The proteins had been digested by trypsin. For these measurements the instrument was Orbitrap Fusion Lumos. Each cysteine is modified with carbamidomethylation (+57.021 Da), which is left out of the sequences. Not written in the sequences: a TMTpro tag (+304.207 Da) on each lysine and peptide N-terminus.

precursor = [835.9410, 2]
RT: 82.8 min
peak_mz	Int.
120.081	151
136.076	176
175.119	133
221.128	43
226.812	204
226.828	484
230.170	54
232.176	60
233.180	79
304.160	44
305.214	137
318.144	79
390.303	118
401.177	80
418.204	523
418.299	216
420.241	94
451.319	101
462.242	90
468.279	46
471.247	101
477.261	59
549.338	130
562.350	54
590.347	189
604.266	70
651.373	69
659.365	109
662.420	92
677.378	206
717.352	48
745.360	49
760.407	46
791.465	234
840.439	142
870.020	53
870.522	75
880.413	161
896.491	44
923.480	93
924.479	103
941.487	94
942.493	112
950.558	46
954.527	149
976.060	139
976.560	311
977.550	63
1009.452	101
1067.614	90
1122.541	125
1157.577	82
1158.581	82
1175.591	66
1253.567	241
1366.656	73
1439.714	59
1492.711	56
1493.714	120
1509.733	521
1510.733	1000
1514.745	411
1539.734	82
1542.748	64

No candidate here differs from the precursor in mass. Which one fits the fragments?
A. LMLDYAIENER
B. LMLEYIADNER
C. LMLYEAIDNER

Candidate B. b and y ions with a match: 9 for A, 15 for B and 11 for C.

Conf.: 0.99
Labelled peaks: {"175.12": "y1", "304.16": "y2", "418.20": "y3", "604.27": "y5", "717.35": "y6", "880.41": "y7", "1009.45": "y8", "1122.54": "y9", "1253.57": "y10", "418.30": "b1", "549.34": "b2", "662.42": "b3", "791.47": "b4", "954.53": "b5", "1067.61": "b6", "401.18": "y3-NH3", "390.30": "a1", "136.08": "immonium Y", "305.21": "tag ion"}